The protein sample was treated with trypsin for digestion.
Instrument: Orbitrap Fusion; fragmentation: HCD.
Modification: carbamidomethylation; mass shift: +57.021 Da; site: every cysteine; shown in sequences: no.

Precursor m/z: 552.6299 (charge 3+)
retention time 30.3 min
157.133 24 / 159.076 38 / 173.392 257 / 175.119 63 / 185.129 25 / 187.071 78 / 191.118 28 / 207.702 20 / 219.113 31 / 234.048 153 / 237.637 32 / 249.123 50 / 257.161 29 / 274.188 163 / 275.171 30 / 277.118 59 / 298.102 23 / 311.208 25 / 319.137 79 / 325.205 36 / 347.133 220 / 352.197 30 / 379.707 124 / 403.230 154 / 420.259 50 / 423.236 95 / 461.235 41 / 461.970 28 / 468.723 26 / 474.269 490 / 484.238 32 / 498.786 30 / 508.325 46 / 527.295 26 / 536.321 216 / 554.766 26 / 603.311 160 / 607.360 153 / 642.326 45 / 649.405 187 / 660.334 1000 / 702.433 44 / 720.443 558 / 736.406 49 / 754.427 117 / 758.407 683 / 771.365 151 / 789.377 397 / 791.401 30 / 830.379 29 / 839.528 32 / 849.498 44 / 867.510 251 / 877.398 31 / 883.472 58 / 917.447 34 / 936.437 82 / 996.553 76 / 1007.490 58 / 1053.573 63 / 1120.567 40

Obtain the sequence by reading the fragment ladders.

The precursor's neutral mass is 1654.868 Da, given m/z 552.6299 and charge 3+.

In the y series, reading runs from the C-terminus and begins at water plus a proton (19.018):
y1 175.119: +156.101 = R
y2 274.188: +99.069 = V
y3 403.230: +129.042 = E
y4 474.269: +71.039 = A
y5 603.311: +129.042 = E
y6 660.334: +57.023 = G
y7 789.377: +129.043 = E
y8 936.437: +147.060 = F
y9 1007.490: +71.053 = A
y10 1120.567: +113.077 = L/I
MH+ - last y ion: 535.31 = an unassigned stretch

With a proton (1.007) as the starting point, the b ladder from the N-terminus reads:
b2 185.129: +184.122 = possibly A + L/I (order not shown)
b4 423.236: +238.107 = possibly H + T (order not shown)
b5 536.321: +113.085 = L/I
b6 649.405: +113.084 = L/I
b7 720.443: +71.038 = A
b8 867.510: +147.067 = F
b9 996.553: +129.043 = E
b10 1053.573: +57.020 = G

The steps fix (184.122 Da)(238.107 Da)LLAFEGEAEVR, where a mass stands for residues that they leave open. Any L could be I.

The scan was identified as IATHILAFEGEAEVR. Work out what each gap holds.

184.122 = IA (calculated 184.121)
238.107 = TH (calculated 238.107)
Total: 1654.868 Da calculated, 1654.868 Da from the precursor.

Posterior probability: 0.99
Labelled peaks: 175.12 -> y1 | 274.19 -> y2 | 403.23 -> y3 | 474.27 -> y4 | 237.64 -> y4 2+ | 603.31 -> y5 | 660.33 -> y6 | 789.38 -> y7 | 936.44 -> y8 | 468.72 -> y8 2+ | 1007.49 -> y9 | 1120.57 -> y10 | 185.13 -> b2 | 423.24 -> b4 | 536.32 -> b5 | 649.41 -> b6 | 325.21 -> b6 2+ | 720.44 -> b7 | 867.51 -> b8 | 996.55 -> b9 | 498.79 -> b9 2+ | 1053.57 -> b10 | 527.30 -> b10 2+ | 257.16 -> y2-NH3 | 642.33 -> y6-H2O | 771.37 -> y7-H2O | 702.43 -> b7-H2O | 849.50 -> b8-H2O | 157.13 -> a2 | 508.33 -> a5 | 159.08 -> internal EG-CO | 187.07 -> internal EG | 191.12 -> internal AF-CO | 219.11 -> internal AF | 249.12 -> internal FE-CO | 277.12 -> internal FE | 352.20 -> internal THI